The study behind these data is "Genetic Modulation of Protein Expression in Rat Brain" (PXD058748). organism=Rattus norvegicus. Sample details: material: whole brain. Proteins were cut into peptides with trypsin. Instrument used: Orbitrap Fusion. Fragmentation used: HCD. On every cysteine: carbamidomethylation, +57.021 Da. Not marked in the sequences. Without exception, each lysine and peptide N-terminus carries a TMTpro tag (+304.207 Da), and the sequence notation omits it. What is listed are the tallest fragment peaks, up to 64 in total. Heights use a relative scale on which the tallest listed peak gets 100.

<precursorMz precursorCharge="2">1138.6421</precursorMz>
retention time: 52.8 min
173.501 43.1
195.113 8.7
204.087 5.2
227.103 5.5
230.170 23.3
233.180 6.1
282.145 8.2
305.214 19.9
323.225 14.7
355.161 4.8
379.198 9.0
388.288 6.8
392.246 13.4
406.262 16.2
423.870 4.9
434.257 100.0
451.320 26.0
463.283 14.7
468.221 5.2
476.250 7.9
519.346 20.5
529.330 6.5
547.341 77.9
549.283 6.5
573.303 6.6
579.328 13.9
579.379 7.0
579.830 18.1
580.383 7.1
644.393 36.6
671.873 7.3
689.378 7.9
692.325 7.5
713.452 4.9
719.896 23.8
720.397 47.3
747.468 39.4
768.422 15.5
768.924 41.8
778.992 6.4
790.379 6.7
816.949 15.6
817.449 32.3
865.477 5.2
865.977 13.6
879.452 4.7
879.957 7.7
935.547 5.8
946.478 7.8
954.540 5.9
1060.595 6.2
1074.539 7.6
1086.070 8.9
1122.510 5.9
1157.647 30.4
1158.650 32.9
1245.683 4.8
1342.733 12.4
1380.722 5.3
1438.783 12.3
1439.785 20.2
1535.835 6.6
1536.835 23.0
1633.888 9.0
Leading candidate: ELPPPPPSPPSEPAQK
How sure: almost certain
Other contenders: none found
Chemical formula: C92[13C]14H168N20[15N]4O30 | Matched intensity: 58% | Bonds covered: 11 of 15 | Order not fixed by the main ion series: P7-S8, P10-E12, P13-A14
Annotation:
451.320 y1
579.379 y2
747.468 y4
1060.595 y7
1157.647 y8
579.328 y8^2+
1438.783 y11
719.896 y11^2+
1535.835 y12
768.422 y12^2+
816.949 y13^2+
865.477 y14^2+
434.257 b1
547.341 b2
644.393 b3
935.547 b6
529.330 b2-H2O
406.262 a1
519.346 a2
195.113 int(PP)
227.103 int(EP)
282.145 int(PPS)
379.198 int(PPPS)
476.250 int(PPPPS)
573.303 int(PPPPPS)
305.214 tag ion
579.830 y8^2+ M+1
1158.650 y8 M+1
1439.785 y11 M+1